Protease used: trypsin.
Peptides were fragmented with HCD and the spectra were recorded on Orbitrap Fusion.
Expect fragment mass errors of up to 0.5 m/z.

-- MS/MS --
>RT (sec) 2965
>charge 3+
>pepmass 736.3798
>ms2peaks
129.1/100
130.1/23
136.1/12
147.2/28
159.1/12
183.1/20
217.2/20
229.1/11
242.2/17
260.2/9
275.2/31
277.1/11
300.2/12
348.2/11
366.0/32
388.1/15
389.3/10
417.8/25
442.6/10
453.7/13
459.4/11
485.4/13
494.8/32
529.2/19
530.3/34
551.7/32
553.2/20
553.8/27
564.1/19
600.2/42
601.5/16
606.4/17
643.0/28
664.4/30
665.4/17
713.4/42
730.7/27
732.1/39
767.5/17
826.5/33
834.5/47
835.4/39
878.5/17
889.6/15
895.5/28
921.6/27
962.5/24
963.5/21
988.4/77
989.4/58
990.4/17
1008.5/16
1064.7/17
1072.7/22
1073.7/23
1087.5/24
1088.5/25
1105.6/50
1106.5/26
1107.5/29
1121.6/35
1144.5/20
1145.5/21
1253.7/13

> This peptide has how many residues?
20 residues in total.

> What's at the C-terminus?
K = lysine.

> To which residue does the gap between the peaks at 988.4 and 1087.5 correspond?
Delta = 99.1; match: valine (V) (residue mass 99.1).

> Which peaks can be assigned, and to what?
y1 (147.2), y2 (275.2), y5 (664.4), y7 (834.5), y7 2+ (417.8), y9 (962.5), y14 2+ (732.1), b2 (217.2), b8 (988.4), b8 2+ (494.8), b9 (1087.5), b10 (1144.5), y1-H2O (129.1), b12-H2O 2+ (643.0), precursor-H2O 3+ (730.7), y5 iso1 (665.4), b8 iso1 (989.4)

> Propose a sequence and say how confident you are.
TDELREEDVGTGAGLFEIKK (99%)

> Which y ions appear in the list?
y1, y2, y5, y7, y9 and y14.

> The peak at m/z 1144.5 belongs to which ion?
The identity of the m/z 1144.5 peak is b10: the first 10 residues (TDELREEDVG), charge 1+.

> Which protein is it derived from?
T-complex protein 1 subunit gamma (cct3, P50143), residues 334 to 353 (shared; other genes: 2).